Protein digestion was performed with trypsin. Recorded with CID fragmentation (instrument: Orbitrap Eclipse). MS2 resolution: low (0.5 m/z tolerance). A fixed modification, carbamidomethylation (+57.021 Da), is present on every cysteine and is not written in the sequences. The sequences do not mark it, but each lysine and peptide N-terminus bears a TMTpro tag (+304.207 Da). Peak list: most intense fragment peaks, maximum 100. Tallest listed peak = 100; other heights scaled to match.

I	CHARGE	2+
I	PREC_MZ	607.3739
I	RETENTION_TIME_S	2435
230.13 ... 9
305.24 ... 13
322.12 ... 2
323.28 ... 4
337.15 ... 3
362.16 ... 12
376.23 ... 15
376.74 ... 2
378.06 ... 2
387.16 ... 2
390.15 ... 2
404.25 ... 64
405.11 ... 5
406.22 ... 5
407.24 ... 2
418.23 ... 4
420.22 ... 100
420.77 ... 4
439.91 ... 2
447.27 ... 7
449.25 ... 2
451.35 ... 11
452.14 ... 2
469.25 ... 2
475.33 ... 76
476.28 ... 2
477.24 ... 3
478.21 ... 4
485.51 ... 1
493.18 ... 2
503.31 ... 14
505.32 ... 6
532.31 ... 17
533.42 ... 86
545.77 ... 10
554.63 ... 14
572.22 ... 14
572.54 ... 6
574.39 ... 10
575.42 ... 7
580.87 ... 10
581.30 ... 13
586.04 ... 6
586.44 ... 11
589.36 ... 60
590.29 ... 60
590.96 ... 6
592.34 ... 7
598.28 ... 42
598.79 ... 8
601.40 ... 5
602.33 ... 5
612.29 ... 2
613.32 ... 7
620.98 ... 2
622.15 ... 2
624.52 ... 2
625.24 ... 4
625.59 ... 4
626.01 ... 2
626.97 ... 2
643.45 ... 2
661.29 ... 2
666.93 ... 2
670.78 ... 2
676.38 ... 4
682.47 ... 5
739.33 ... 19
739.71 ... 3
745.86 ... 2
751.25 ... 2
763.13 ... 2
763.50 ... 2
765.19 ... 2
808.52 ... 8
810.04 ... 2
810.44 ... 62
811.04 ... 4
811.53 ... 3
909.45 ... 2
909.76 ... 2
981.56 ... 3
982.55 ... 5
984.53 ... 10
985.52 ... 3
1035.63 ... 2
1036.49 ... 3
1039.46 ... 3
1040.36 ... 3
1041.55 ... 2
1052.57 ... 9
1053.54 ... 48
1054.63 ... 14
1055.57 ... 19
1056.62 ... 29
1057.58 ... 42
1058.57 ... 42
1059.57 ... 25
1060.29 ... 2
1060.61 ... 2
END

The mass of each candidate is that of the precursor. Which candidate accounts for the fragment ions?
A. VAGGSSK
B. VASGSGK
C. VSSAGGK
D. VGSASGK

The answer is A. A count of matched b and y ions gives 12 for A, 7 for B, 6 for C and 6 for D.

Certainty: secure, 99%
Marked peaks: 376.23 (a1), 404.25 (b1), 405.11 (b1 M+1), 447.27 (a2), 451.35 (y1), 475.33 (b2), 476.28 (b2 M+1), 532.31 (b3), 589.36 (b4), 598.28 (parent-H2O^2), 625.24 (y3), 676.38 (b5), 682.47 (y4), 739.33 (y5), 763.50 (b6), 810.44 (y6)